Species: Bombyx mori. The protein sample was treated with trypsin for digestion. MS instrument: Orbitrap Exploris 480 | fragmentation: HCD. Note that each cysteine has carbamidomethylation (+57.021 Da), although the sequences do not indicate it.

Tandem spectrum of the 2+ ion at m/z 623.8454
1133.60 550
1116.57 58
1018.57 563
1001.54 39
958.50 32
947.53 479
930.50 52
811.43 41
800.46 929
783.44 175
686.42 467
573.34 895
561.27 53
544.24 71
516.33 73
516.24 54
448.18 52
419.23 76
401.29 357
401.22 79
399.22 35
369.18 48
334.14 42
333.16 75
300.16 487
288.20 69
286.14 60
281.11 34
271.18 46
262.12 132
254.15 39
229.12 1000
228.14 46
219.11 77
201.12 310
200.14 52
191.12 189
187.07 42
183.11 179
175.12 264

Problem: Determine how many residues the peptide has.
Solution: Peptide length = 11 residues.

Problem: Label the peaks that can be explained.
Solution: {"175.12": "y1", "288.20": "y2", "401.29": "y3", "573.34": "y5", "686.42": "y6", "800.46": "y7", "947.53": "y8", "1018.57": "y9", "1133.60": "y10", "229.12": "b2", "300.16": "b3", "561.27": "b5", "271.18": "y2-NH3", "783.44": "y7-NH3", "1001.54": "y9-NH3", "1116.57": "y10-NH3", "544.24": "b5-NH3", "201.12": "a2", "187.07": "internal DA", "191.12": "internal AF-CO", "200.14": "internal NL-CO", "219.11": "internal AF", "228.14": "internal NL", "262.12": "internal FN", "286.14": "internal LGD", "333.16": "internal AFN", "334.14": "internal DAF", "399.22": "internal LGDL"}

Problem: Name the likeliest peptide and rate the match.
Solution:
1. IDAFNLGDLLR (firm)

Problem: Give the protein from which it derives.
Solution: Myosin light chain alkali (A0A8R2QXX4), residues 27 to 37; number of other genes with the same peptide: 1.

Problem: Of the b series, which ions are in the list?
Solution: b2, b3 and b5.

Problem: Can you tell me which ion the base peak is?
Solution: m/z 229.12, ion b2, the first 2 residues (ID), charge 1+.

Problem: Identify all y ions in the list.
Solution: y1, y2, y3, y5, y6, y7, y8, y9 and y10.